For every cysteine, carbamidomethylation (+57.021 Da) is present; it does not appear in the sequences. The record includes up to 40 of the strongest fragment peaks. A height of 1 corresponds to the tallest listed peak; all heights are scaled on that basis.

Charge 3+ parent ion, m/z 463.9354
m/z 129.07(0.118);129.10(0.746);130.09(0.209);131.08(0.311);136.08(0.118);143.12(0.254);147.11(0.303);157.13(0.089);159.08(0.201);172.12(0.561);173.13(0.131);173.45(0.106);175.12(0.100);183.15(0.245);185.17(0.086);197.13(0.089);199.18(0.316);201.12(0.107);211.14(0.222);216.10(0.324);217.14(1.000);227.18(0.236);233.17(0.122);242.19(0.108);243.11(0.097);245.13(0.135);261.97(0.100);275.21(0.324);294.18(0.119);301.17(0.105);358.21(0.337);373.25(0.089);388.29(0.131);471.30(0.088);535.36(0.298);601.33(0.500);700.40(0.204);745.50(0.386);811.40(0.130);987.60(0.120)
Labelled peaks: 147.11 y1 +K, 275.21 y2 +K, 388.29 y3 +L, 535.36 y4 +F, 745.50 y6 +PI, 373.25 y6++, 987.60 y9 +GAN, 245.13 b2 +ML, 129.10 y1-H2O, 130.09 y1-NH3, 217.14 a2, 216.10 internal SAG, 243.11 internal GAN, 358.21 internal PIF, 471.30 internal PIFL
ID: MLSAGANPIFLKK [99%]
Modified residues: none
Chemical formula: C64H108N16O16S
Precursor mass error: -0.4 ppm
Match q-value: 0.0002
Protein: Chaperonin GroEL (groEL, Q8R5X7)
Neutral mass: 1388.784 Da

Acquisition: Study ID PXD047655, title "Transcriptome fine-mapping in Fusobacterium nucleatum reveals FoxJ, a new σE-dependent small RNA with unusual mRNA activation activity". Sample: Fusobacterium nucleatum subsp. nucleatum ATCC 23726. The sample: strain: ATCC 23726; material: cells; genome: NZ_CP028109.1. The protease here was trypsin. Instrument: Orbitrap Fusion; fragmentation: HCD.